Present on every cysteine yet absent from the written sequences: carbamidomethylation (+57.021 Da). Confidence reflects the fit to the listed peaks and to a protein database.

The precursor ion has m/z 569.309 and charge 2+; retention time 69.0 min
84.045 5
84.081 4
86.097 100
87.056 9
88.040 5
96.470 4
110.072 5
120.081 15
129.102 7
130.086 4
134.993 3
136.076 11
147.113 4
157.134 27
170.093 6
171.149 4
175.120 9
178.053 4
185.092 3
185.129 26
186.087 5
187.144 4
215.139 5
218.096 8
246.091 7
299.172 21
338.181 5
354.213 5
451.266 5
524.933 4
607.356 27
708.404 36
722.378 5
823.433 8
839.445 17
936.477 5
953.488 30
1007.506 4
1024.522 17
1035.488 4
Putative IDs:
1) IANMTGVLYR - 99%
Elemental formula: C50H84N14O14S
Monoisotopic mass: 1136.6012 Da
Matched intensity: 76%
Bond coverage: 8 of 9
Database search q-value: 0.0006
Source protein: Asg-2 (WBGene00108326, A0A454XMT6)
Position in protein: 12-21
Species: Pristionchus pacificus
Order not fixed by the main ion series: G6-V7
Peak annotations: 86.097 -> L/I immonium | 87.056 -> N immonium | 136.076 -> Y immonium | 157.134 -> a2 | 175.120 -> y1 | 185.129 -> b2 | 186.087 -> AN internal | 218.096 -> NM-CO internal | 246.091 -> NM internal | 299.172 -> b3 | 338.181 -> y2 | 451.266 -> y3 | 607.356 -> y5 | 708.404 -> y6 | 839.445 -> y7 | 953.488 -> y8 | 1007.506 -> y9-NH3 | 1024.522 -> y9

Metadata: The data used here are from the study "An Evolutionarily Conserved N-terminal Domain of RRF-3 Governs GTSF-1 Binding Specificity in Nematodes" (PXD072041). Species in the dataset: Caenorhabditis briggsae and Pristionchus pacificus. The digesting enzyme was trypsin. Run on Q Exactive Plus, fragmented with HCD.